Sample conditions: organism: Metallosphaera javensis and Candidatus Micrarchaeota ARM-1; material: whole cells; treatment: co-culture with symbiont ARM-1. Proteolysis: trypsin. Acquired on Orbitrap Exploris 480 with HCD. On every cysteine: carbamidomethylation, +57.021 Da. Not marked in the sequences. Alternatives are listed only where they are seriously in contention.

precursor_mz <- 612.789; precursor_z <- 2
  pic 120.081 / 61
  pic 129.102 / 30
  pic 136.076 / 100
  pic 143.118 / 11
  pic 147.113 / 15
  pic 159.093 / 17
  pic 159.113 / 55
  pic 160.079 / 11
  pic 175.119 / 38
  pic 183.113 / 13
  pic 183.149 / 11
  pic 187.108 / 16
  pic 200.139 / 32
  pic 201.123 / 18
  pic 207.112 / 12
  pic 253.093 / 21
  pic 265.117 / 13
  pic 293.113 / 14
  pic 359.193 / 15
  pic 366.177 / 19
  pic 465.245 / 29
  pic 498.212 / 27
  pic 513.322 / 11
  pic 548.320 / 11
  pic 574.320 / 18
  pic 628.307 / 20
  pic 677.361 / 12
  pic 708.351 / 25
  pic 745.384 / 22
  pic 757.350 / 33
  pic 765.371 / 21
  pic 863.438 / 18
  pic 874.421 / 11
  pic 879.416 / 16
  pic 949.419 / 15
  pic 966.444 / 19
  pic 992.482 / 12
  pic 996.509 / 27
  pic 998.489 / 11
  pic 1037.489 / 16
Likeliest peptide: MTEWEIYPR (prob. 0.99)
PTMs: none
Formula: C56H81N13O16S
Matched intensity: 23%
Assigned peaks:
| m/z | ion |
|---|---|
| 136.076 | imm. Y |
| 159.093 | imm. W |
| 175.119 | y1 |
| 548.320 | y4 |
| 677.361 | y5 |
| 863.438 | y6 |
| 992.482 | y7 |